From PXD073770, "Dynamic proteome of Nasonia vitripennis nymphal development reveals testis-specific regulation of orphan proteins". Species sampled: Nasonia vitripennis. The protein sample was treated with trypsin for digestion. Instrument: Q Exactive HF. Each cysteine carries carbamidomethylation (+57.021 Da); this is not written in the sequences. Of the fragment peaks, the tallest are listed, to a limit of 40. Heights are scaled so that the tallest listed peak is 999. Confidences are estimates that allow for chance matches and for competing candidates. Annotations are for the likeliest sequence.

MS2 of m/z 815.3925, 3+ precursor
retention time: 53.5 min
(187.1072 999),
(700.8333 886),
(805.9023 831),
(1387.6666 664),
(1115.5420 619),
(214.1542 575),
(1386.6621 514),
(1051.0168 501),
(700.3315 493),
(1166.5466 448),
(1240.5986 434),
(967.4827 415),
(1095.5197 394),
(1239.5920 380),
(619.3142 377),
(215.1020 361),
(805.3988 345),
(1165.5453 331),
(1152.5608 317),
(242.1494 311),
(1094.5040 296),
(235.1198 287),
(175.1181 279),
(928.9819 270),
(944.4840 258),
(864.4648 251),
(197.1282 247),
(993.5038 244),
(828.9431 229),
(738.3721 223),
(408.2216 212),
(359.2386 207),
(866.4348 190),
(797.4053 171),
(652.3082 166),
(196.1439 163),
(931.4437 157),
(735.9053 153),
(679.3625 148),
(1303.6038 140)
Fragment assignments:
ion	m/z
y1	175.1181
a2	187.1072
b2	215.1020
y8^2+	408.2216
y6	619.3142
y12^2+	679.3625
y13^2+	735.9053
y14^2+	828.9431
y15^2+	864.4648
y16^2+	928.9819
y9	944.4840
y17^2+	993.5038
y18^2+	1051.0168
y19^2+	1115.5420
Best hit: DVEDEEAWIREKEPVAASTNR - 0.99
PTMs: none; Formula: C103H162N30O39; Explained intensity: 34%; Backbone bonds with an ion: 12 of 20; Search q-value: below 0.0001; Residues whose order the peaks leave open: D1-V2, R10-K12, P14-V15, A16-N20
Further peaks fit a co-eluting peptide: QIFSGQTQTYDAIR, charge 2, m/z 814.41; its peaks: b2 242.1494, y3 359.2386, y6 738.3721, y7 866.4348, y8 967.4827, y10 1152.5608, y11 1239.5920, y12 1386.6621